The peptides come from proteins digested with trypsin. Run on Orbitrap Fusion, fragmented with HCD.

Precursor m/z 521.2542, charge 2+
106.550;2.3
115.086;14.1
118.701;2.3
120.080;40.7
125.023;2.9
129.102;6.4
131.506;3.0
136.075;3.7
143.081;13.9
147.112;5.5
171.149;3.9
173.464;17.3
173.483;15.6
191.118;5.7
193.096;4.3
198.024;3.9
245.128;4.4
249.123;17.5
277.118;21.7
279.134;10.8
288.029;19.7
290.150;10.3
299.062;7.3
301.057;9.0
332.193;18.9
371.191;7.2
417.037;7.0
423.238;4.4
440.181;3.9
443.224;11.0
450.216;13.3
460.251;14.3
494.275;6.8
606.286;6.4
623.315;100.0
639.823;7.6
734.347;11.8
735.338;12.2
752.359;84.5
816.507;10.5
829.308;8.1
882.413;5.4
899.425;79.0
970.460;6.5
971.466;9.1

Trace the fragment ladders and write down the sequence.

The precursor at m/z 521.2542 with charge 2+ has a neutral mass of 1040.494 Da.

y series, C-terminal end first, starting from the mass of water plus a proton (19.018):
y1 147.112: +128.094 = K
y3 332.193: +185.081 = a gap, perhaps A + N, or G + Q
y4 460.251: +128.058 = Q
y5 623.315: +163.064 = Y
y6 752.359: +129.044 = E
y7 899.425: +147.066 = F
y8 970.460: +71.035 = A
Difference between MH+ and the last y ion: 71.04 = A

Take a proton (1.007) as the start and read the b series from the N-terminus:
b2 143.081: +142.074 = perhaps A + A
b3 290.150: +147.069 = F

Partial sequence: AAFEYQ[185.081]K.

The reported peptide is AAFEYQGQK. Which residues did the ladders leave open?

185.081 = GQ (calculated 185.080)
Total: 1040.493 Da calculated, 1040.494 Da from the precursor.

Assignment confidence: secure, 99%
Assigned peaks:
* 147.112 = y(1)
* 332.193 = y(3)
* 460.251 = y(4)
* 623.315 = y(5)
* 752.359 = y(6)
* 899.425 = y(7)
* 450.216 = y(7)++
* 970.460 = y(8)
* 143.081 = b(2)
* 290.150 = b(3)
* 129.102 = y(1)-H2O
* 443.224 = y(4)-NH3
* 606.286 = y(5)-NH3
* 734.347 = y(6)-H2O
* 735.338 = y(6)-NH3
* 115.086 = a(2)
* 249.123 = internal-FE-CO
* 277.118 = internal-FE
* 440.181 = internal-FEY
* 120.080 = F immonium
* 136.075 = Y immonium